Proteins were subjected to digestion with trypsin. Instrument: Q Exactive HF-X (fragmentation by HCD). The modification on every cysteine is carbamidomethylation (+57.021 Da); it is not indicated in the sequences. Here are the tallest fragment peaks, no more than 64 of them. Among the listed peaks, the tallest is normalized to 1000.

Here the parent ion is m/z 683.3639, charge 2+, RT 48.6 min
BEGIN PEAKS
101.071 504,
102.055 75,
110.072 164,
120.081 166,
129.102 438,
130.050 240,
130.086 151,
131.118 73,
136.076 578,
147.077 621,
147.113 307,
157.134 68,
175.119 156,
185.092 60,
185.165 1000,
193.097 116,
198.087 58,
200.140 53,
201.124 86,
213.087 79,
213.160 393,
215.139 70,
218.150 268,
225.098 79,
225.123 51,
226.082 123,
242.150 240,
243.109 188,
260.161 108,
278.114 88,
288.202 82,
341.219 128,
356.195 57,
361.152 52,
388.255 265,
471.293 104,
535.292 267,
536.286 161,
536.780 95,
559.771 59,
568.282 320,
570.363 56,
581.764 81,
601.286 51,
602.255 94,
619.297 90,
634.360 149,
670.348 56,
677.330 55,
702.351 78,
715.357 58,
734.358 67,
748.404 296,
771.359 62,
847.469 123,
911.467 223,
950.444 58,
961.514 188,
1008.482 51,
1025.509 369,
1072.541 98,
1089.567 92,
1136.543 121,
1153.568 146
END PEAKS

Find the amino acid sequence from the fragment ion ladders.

The precursor sits at m/z 683.3639 with charge 2+, so the neutral mass is 1364.713 Da.

In the y series, reading runs from the C-terminus and begins at water plus a proton (19.018):
y1 147.113: +128.095 = K
y2 218.150: +71.037 = A
y4 388.255: +170.105 = tentatively A + V, or G + L/I, order unknown
y5 535.292: +147.037 = M(+15.99)
y6 634.360: +99.068 = V
y7 748.404: +114.044 = N
y8 911.467: +163.063 = Y
y9 1025.509: +114.042 = N
y10 1153.568: +128.059 = Q
From the final y ion to the whole peptide (MH+): 212.15 = tentatively L/I + V, order unknown

b series, N-terminal end first, starting from the mass of a proton (1.007):
b2 213.160: +212.153 = tentatively L/I + V, order unknown
b3 341.219: +128.059 = Q

That gives [212.153]QNYNVM(+15.99)[170.105]AK; these steps do not settle the rest.

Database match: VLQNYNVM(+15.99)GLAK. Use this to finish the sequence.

Gap 212.153 -> VL (212.152)
Gap 170.105 -> GL (170.106)
Calculated mass 1364.712 Da; observed 1364.713 Da.

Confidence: high, 99%
Marked peaks: 101.071 = immonium Q, 129.102 = y1-H2O, 130.086 = y1-NH3, 136.076 = immonium Y, 147.113 = y1, 185.165 = a2, 200.140 = y2-H2O, 201.124 = y2-NH3, 213.160 = b2, 218.150 = y2, 242.150 = int LQ, 243.109 = int QN, 278.114 = int NY, 341.219 = b3, 356.195 = int LQN, 361.152 = int NVM(+15.99), 388.255 = y4, 471.293 = y5-CH4SO, 535.292 = y5, 570.363 = y6-CH4SO, 634.360 = y6, 748.404 = y7, 847.469 = y8-CH4SO, 911.467 = y8, 961.514 = y9-CH4SO, 1008.482 = y9-NH3, 1025.509 = y9, 1089.567 = y10-CH4SO, 1136.543 = y10-NH3, 1153.568 = y10